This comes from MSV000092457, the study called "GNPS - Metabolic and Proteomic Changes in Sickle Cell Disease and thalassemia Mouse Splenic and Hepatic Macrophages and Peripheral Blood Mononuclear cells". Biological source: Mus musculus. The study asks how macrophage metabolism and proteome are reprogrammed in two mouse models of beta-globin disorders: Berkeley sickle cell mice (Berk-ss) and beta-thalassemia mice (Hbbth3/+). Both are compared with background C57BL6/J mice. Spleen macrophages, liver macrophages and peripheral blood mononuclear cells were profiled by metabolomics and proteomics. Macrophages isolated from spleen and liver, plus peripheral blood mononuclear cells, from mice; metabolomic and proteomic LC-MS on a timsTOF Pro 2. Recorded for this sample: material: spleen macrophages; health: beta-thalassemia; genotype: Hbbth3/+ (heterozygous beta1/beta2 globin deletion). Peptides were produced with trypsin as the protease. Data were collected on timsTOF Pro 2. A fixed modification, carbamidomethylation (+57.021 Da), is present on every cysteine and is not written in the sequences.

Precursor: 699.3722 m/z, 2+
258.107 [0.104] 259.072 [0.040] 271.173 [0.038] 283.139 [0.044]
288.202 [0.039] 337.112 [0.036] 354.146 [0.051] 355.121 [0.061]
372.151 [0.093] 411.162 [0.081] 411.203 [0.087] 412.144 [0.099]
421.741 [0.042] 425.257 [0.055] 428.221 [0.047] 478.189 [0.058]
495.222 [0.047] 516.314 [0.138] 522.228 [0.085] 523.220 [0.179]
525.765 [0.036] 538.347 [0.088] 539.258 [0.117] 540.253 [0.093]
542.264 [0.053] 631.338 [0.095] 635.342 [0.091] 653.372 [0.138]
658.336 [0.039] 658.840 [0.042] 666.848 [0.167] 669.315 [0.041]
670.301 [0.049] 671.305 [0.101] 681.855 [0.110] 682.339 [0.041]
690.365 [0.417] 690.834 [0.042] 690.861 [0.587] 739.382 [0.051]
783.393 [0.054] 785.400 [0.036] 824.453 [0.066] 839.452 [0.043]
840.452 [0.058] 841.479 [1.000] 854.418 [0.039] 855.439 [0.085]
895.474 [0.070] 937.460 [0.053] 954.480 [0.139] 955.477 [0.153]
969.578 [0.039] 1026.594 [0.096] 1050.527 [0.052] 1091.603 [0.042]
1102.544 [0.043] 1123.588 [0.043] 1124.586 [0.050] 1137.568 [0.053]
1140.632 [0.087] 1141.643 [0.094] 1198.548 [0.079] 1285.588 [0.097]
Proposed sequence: QENGKPLDEVLR, very strong
Elemental formula: C59H100N18O21
Monoisotopic mass: 1396.7310 Da
Error: -0.9 ppm
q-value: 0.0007
From protein: Annexin A1 (Anxa1, P10107)
Species: Mus musculus
Precursor neutral mass: 1396.730 Da
Peptide ends: one end was not made by the enzyme
Fragment assignments: 288.202 = y2 | 516.314 = y4 | 631.338 = y5 | 841.479 = y7 | 969.578 = y8 | 1026.594 = y9 | 1140.632 = y10 | 635.342 = y11(2+) | 258.107 = b2 | 372.151 = b3 | 271.173 = y2-NH3 | 824.453 = y7-NH3 | 354.146 = b3-H2O | 355.121 = b3-NH3 | 411.162 = b4-H2O | 412.144 = b4-NH3 | 539.258 = b5-H2O | 690.365 = precursor-H2O(2+) | 690.861 = precursor-NH3(2+) | 1141.643 = y10 13C